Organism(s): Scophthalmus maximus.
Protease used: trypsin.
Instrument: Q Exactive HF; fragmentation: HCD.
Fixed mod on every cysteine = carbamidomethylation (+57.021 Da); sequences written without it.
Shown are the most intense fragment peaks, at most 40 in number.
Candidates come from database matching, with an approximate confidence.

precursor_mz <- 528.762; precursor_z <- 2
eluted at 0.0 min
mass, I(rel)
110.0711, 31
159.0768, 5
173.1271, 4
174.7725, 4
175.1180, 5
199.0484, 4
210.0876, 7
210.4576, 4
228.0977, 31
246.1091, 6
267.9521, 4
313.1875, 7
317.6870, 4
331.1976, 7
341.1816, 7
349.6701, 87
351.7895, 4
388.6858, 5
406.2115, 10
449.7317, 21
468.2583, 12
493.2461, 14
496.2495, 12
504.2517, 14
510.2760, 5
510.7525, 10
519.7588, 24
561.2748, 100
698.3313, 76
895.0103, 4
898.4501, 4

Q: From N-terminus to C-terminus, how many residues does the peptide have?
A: It contains 12 residues.

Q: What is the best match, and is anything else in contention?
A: ASSLHGGAGGSR
Certainty: 0.99

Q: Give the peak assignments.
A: y7 561.2748 | y8++ 349.6701 | y8 698.3313 | b3-H2O 228.0977 | imm. H 110.0711 | prec-H2O++ 519.7588 | y10++ 449.7317 | y11++ 493.2461 | y6 504.2517 | b5 496.2495 | a5 468.2583 | y9++ 406.2115 | b4-H2O 341.1816 | b3 246.1091 | y1 175.1180 | b2 159.0768 | y10 898.4501